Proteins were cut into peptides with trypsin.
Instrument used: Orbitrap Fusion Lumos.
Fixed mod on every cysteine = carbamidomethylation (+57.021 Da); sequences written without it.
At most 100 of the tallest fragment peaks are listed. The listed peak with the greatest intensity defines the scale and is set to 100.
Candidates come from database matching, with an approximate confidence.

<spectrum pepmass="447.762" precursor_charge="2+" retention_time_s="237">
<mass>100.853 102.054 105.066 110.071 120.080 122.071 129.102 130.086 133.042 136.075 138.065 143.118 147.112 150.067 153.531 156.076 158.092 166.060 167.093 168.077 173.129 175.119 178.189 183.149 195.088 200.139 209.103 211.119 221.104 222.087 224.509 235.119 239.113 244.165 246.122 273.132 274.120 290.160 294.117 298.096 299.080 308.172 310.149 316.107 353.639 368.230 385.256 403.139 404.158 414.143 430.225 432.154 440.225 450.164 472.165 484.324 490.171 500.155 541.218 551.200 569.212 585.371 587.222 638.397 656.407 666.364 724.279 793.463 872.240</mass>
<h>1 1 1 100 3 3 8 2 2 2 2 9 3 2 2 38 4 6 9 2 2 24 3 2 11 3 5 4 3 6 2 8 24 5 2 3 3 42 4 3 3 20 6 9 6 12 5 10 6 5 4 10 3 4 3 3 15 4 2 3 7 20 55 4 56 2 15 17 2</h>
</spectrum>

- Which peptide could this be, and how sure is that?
    THATVPIR | confident

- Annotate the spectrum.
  {"110.071": "imm H", "158.092": "y1-NH3+", "175.119": "y1+", "209.103": "int. HA", "211.119": "a2+", "221.104": "b2-H2O+", "239.113": "b2+", "310.149": "b3+", "368.230": "y3-NH3+", "385.256": "y3+", "484.324": "y4+", "585.371": "y5+", "638.397": "y6-H2O+", "656.407": "y6+", "793.463": "y7+"}

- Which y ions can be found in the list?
  y1, y3, y4, y5, y6 and y7.